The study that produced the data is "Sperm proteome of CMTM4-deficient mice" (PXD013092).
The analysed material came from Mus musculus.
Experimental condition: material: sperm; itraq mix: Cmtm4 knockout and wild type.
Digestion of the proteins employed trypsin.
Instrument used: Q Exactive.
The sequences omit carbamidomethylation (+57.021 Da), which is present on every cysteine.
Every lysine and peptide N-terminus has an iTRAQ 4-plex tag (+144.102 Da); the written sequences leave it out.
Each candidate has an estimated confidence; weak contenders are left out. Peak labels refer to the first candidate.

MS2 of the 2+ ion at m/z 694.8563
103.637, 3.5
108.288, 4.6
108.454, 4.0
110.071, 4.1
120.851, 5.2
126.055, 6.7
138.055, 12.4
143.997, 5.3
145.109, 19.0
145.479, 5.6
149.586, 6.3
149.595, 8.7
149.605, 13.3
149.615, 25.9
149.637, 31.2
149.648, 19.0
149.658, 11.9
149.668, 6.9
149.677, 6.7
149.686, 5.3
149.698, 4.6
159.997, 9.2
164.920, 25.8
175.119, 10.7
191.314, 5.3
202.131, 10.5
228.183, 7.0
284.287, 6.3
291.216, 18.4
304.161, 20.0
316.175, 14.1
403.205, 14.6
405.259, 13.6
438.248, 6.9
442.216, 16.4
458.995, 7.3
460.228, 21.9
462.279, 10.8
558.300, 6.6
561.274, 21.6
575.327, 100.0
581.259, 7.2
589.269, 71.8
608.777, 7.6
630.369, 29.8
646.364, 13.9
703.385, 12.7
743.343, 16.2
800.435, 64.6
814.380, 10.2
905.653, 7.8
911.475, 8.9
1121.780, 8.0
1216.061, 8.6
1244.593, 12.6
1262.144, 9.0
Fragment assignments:
* 291.22 = y1 +K
* 405.26 = y2 +N
* 462.28 = y3 +G
* 575.33 = y4 +P[Oxidation]
* 646.36 = y5 +A
* 703.39 = y6 +G
* 800.44 = y7 +P
* 202.13 = b1 +G
* 316.18 = b2 +N
* 403.21 = b3 +S
* 460.23 = b4 +G
* 589.27 = b5 +E
* 743.34 = b7 +PG
* 814.38 = b8 +A
* 558.30 = y4-NH3
* 911.48 = y8-H2O
* 442.22 = b4-H2O
* 561.27 = a5
* 145.11 = cleaved tag
Candidates, best first:
1. GNSGEPGAP[Oxidation]GNK (prob. 90%)
Modifications: oxidation on P9
Monoisotopic mass: 1387.6935 Da
Protein: Collagen alpha-1(I) chain (Col1a1, P11087)
Location: 420-431
Protein's organism: Mus musculus
Measured neutral mass: 1387.698 Da
Residues the ladder does not order: none